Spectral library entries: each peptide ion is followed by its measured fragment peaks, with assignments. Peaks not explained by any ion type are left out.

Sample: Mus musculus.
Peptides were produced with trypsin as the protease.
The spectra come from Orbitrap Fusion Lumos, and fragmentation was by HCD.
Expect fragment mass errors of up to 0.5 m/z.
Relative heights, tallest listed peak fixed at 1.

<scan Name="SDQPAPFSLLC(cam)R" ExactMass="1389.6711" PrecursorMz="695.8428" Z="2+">
<mass>157.09 175.14 185.17 203.14 314.11 331.13 335.19 428.20 437.84 446.79 448.11 482.35 499.21 530.86 561.28 585.97 648.29 649.35 795.37 892.42 893.48 963.43 964.43 1060.53 1061.53</mass>
<rel>0.06 0.17 0.06 0.21 0.06 0.19 0.07 0.07 0.07 0.45 0.09 0.10 0.08 0.19 0.06 0.27 0.17 0.06 0.08 1.00 0.49 0.16 0.07 0.19 0.12</rel>
<assignment>"y1-H2O" "y1 or a2" "b2-H2O" "b2" "b3-NH3" "b3" "y2" "b4" "y7-H2O++" "y7++" "y3" "y8++" "b5" "y9++" "y4" "y10-H2O++" "y5" "y5 13C" "y6" "y7" "y7 13C" "y8" "y8 13C" "y9" "y9 13C"</assignment>
</scan>
Est. probability: 99%

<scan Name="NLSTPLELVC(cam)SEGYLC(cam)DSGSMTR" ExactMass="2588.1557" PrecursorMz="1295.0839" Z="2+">
<mass>175.03 200.10 210.96 228.16 276.13 297.13 398.29 620.20 624.19 638.22 639.19 753.24 755.31 851.43 868.41 913.22 914.30 1462.54 1622.60 1623.57 1721.69</mass>
<rel>0.20 0.50 0.28 1.00 0.20 0.42 0.43 0.20 0.15 0.69 0.20 0.16 0.24 0.15 0.24 0.58 0.20 0.18 0.43 0.30 0.16</rel>
<assignment>"y1" "a2" "b2-NH3" "b2" "y2" "b3-H2O" "b4-H2O" "y6-H2O" "y11++" "y6" "y6 13C" "y7" "b7" "b8-NH3" "b8" "y8" "y8 13C" "y13" "y14" "y14 13C" "y15"</assignment>
</scan>
Est. probability: 99%

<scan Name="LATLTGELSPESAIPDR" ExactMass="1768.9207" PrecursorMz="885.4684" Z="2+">
<mass>175.15 185.16 268.15 286.20 369.20 371.19 381.20 387.18 388.19 399.29 539.25 571.24 668.37 686.35 781.41 799.44 971.40 972.43 1371.64 1372.78</mass>
<rel>0.39 0.38 0.40 0.46 0.21 0.18 0.26 1.00 0.20 0.09 0.08 0.09 0.16 0.16 0.10 0.10 0.53 0.36 0.11 0.12</rel>
<assignment>"y1" "b2" "b3-H2O" "b3" "y3-H2O" "a4" "b4-H2O" "y3" "y3 13C" "b4" "b6-H2O" "y5" "b7-H2O" "b7" "b8-H2O" "b8" "y9" "y9 13C" "y13" "y13 13C"</assignment>
</scan>
Est. probability: 99%

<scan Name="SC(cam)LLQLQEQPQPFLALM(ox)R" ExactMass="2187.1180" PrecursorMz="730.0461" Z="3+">
<mass>248.04 343.09 361.07 362.07 432.26 474.04 475.06 506.33 544.97 602.23 603.29 619.29 620.35 697.39 712.31 715.30 716.42 826.38 843.39 863.43 864.44 972.46</mass>
<rel>0.22 0.07 0.30 0.09 0.16 0.21 0.06 0.17 0.13 0.19 0.09 0.15 0.08 0.09 0.11 0.22 0.07 0.07 0.09 1.00 0.53 0.08</rel>
<assignment>"b2" "b3-H2O" "b3" "b3 13C" "y7++" "b4" "b4 13C" "y4" "y9++" "b5" "b5 13C" "y5" "y5 13C" "b6-H2O" "b12++" "b6" "b6 13C" "b7-NH3" "b7" "y7" "y7 13C" "b8"</assignment>
</scan>
Est. probability: 99%

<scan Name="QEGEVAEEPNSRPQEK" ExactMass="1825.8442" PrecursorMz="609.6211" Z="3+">
<mass>129.12 147.11 230.07 240.10 426.17 427.06 444.25 478.37 501.28 603.93 642.99 692.40 725.35 785.67 850.15 955.44 956.41</mass>
<rel>0.13 0.05 0.08 0.07 0.05 0.15 0.05 0.31 0.05 1.00 0.75 0.29 0.08 0.30 0.07 0.15 0.09</rel>
<assignment>"y1-H2O" "y1" "a2" "b2-H2O" "b4-H2O" "b4-NH3" "b4" "y8++" "y4" "prec-H2O+++" "y11++" "y12++" "b7-H2O" "y14++" "y15++" "y8" "y8 13C"</assignment>
</scan>
Est. probability: 99%

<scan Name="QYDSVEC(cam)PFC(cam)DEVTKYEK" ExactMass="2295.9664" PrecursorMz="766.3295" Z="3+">
<mass>129.15 136.10 147.14 258.15 264.15 390.14 439.23 477.15 567.34 575.24 668.31 669.37 704.27 705.31 708.45 760.64 788.59 853.14 864.28 896.38 946.15</mass>
<rel>0.71 0.16 0.52 0.12 0.27 0.26 0.22 0.25 0.13 0.12 0.23 0.12 0.29 0.16 1.00 0.73 0.73 0.31 0.31 0.12 0.14</rel>
<assignment>"y1-H2O" "immonium Y" "y1" "y2-H2O" "a2" "b3-NH3" "y3" "b4-NH3" "y4" "b5-H2O" "y5" "y5 13C" "b6-H2O" "b6-H2O 13C" "y11++" "prec-H2O+++" "y12++" "y13++" "b7-H2O" "y7" "y15++"</assignment>
</scan>
Est. probability: 99%